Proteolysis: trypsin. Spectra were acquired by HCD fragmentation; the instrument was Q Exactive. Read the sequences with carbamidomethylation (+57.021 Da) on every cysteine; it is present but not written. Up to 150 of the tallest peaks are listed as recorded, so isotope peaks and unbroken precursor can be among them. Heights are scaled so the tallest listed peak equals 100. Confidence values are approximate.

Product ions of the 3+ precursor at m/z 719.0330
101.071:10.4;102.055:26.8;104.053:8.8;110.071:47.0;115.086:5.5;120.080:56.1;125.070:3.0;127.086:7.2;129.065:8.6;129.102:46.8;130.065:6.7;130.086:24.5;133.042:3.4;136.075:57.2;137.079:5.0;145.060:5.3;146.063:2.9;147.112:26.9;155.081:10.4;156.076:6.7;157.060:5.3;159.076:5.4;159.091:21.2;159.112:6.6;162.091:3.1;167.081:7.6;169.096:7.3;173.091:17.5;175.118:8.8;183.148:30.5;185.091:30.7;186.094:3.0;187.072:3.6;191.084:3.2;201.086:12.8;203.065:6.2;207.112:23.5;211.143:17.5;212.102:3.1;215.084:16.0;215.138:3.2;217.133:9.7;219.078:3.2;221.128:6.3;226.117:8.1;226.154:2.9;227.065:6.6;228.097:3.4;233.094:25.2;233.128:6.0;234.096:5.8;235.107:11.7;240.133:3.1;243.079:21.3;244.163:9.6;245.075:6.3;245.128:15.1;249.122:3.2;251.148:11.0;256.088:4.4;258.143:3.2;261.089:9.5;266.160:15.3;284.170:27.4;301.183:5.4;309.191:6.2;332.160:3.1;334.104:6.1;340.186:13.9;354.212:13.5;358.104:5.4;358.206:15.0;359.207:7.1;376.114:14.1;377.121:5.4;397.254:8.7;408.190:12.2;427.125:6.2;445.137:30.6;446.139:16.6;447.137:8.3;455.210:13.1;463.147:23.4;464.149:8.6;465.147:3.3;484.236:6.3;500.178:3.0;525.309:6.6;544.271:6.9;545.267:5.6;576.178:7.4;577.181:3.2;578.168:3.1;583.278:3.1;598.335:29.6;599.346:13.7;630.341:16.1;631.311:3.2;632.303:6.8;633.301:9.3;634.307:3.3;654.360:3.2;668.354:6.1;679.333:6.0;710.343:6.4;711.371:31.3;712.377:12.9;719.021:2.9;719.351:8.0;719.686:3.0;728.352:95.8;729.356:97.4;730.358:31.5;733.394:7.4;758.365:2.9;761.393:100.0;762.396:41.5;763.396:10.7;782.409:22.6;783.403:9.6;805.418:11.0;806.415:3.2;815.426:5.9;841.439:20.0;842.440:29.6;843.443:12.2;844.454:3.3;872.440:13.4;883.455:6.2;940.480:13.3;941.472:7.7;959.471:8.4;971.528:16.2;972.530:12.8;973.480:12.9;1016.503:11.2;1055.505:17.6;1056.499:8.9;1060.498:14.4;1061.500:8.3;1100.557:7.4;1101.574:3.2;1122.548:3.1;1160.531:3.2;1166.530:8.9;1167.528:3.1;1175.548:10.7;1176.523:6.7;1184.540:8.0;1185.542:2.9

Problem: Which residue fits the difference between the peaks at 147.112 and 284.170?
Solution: It works out to 137.058, which fits histidine (H) (residue mass 137.059).

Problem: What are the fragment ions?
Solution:
m/z 147.112: y1
m/z 284.170: y2
m/z 397.254: y3
m/z 525.309: y4
m/z 654.360: y5
m/z 711.371: y6
m/z 782.409: y7
m/z 883.455: y8
m/z 940.480: y9
m/z 1055.505: y10
m/z 1184.540: y11
m/z 354.212: b4
m/z 598.335: b6
m/z 761.393: b7
m/z 971.528: b9
m/z 1100.557: b10
m/z 129.102: y1-H2O
m/z 130.086: y1-NH3
m/z 266.160: y2-H2O
m/z 1166.530: y11-H2O
m/z 169.096: b2-NH3
m/z 217.133: b5-H2O++
m/z 733.394: a7
m/z 226.117: GPA internal
m/z 340.186: PLE internal
m/z 408.190: PFY internal
m/z 455.210: PLED internal
m/z 101.071: imm. Q
m/z 102.055: imm. E
m/z 110.071: imm. H
m/z 120.080: imm. F
m/z 136.075: imm. Y
m/z 137.079: imm. Y isotope
m/z 712.377: y6 isotope
m/z 762.396: b7 isotope
m/z 763.396: b7 2nd isotope
m/z 972.530: b9 isotope
m/z 1167.528: y11-H2O isotope
m/z 1185.542: y11 isotope

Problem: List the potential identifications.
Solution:
- KGPAPFYPLEDGTAGEQLHK: 0.99

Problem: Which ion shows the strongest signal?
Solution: The identity of the m/z 761.393 peak is b7: the first 7 residues (KGPAPFY), charge 1+.